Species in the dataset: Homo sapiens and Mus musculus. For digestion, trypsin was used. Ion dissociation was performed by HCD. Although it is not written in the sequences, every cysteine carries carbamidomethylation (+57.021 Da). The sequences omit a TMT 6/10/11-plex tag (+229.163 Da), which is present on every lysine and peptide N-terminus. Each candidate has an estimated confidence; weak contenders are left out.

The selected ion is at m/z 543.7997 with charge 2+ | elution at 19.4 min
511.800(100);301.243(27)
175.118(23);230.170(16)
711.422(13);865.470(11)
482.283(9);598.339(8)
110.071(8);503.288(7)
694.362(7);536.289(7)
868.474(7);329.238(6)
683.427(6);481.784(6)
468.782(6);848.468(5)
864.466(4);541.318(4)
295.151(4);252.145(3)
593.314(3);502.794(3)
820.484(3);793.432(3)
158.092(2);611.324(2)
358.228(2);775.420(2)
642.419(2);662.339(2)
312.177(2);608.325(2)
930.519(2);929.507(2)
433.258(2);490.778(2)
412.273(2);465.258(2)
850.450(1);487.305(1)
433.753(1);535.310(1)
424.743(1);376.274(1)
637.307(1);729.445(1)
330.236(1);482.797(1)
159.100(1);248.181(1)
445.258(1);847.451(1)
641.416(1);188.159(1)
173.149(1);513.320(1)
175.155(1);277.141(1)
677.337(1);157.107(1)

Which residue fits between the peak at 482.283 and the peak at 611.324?
Subtraction gives 129.041, which matches the residue mass of glutamate (E) (129.043).

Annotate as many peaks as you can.
immonium H 110.071 | y1-18 157.107 | y1-17 158.092 | y1 175.118 | whole tag 230.170 | y2-17 295.151 | a1 301.243 | y2 312.177 | b1 329.238 | b2-64 412.273 | y4-17 465.258 | y4 482.283 | precursor-64^2 511.800 | b3-64 541.318 | y5-18 593.314 | b4-64 598.339 | y5 611.324 | b4 662.339 | y6-64 694.362 | b5-64 711.422 | b5 775.420

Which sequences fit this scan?
#1 VM[Oxidation]EGLHR, 0.99

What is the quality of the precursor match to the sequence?
Calc. m/z 543.8000, error -0.6 ppm.

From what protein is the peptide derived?
UDP-glucose:glycoprotein glucosyltransferase 1 (UGGT1, Q9NYU2, Homo sapiens), residues 420 to 426; the same sequence is also encoded elsewhere (other genes: 1).

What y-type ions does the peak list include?
y1, y2, y4 and y5.